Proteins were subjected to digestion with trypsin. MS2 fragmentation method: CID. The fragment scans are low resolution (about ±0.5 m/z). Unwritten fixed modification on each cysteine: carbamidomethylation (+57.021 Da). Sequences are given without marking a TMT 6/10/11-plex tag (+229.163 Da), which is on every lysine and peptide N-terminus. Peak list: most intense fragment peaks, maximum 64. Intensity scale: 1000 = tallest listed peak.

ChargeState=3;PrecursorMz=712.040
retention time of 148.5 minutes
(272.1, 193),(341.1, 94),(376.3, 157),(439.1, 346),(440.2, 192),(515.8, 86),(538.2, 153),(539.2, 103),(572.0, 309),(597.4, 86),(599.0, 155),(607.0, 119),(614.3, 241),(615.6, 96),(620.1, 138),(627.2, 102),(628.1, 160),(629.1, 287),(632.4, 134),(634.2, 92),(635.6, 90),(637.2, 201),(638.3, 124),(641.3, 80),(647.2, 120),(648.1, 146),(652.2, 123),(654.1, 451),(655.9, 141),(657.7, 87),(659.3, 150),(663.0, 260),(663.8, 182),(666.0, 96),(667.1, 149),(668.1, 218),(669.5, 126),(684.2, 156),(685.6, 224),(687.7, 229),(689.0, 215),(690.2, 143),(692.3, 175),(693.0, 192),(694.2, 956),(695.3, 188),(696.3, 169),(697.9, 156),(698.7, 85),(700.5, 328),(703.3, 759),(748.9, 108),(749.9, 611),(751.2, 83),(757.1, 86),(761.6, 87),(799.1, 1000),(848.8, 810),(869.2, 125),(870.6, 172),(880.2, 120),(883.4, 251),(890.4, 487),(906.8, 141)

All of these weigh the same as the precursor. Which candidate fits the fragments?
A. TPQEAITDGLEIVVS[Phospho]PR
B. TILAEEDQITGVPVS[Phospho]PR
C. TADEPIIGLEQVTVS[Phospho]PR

Result: A, TPQEAITDGLEIVVS[Phospho]PR.

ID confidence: 0.99
Explained peaks:
y2 272.1
y3-H3PO4 341.1
y3 439.1
y4 538.2
b9++ 572.0
y5 637.2
b11++ 693.0
b13++ 799.1
b14++ 848.8